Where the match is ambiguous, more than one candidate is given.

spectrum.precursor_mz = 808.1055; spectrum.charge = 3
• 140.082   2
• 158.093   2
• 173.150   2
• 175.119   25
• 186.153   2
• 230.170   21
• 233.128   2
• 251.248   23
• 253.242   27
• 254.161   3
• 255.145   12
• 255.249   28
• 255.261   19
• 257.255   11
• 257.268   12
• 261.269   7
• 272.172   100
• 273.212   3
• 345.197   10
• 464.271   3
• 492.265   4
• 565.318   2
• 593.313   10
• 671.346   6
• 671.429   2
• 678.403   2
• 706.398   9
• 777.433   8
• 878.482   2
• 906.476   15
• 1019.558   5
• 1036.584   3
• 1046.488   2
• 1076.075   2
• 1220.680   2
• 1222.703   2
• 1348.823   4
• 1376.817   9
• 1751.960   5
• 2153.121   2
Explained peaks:
| m/z | ion |
|---|---|
| 175.119 | y1+ |
| 272.172 | y2+ |
| 671.346 | y6+ |
| 1046.488 | y9+ |
| 345.197 | b1+ |
| 492.265 | b2+ |
| 593.313 | b3+ |
| 706.398 | b4+ |
| 777.433 | b5+ |
| 906.476 | b6+ |
| 1019.558 | b7+ |
| 1376.817 | b8+ |
| 1751.960 | b11+ |
| 1076.075 | b15++ |
| 158.093 | y1-NH3+ |
| 254.161 | y2-H2O+ |
| 255.145 | y2-NH3+ |
| 464.271 | a2+ |
| 565.318 | a3+ |
| 678.403 | a4+ |
| 878.482 | a6+ |
| 1348.823 | a8+ |
| 671.429 | internal AELK(tmt) |
| 230.170 | tag ion |
Rank 1: (tmt)-DFTLAELK(tmt)PYDGVQDPR - 99%
Modified residues: a TMT 6/10/11-plex tag on the N-terminus and a TMT 6/10/11-plex tag on K8
Chemical formula: C104[13C]8H174N24[15N]2O33
Mass error: +0.0 ppm
Backbone bonds with an ion: 11 of 16
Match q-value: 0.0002

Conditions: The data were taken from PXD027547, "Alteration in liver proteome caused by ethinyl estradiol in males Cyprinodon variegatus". The biological material was derived from Cyprinodon variegatus. Sample details: run type: fraction series; material: liver; sex: male; TMT mix: 5 ethinyl estradiol 100 ng/L pools and 5 solvent control (DMSO) pools; time: 7 days exposure. Protease: trypsin. Acquisition instrument: LTQ Orbitrap Elite.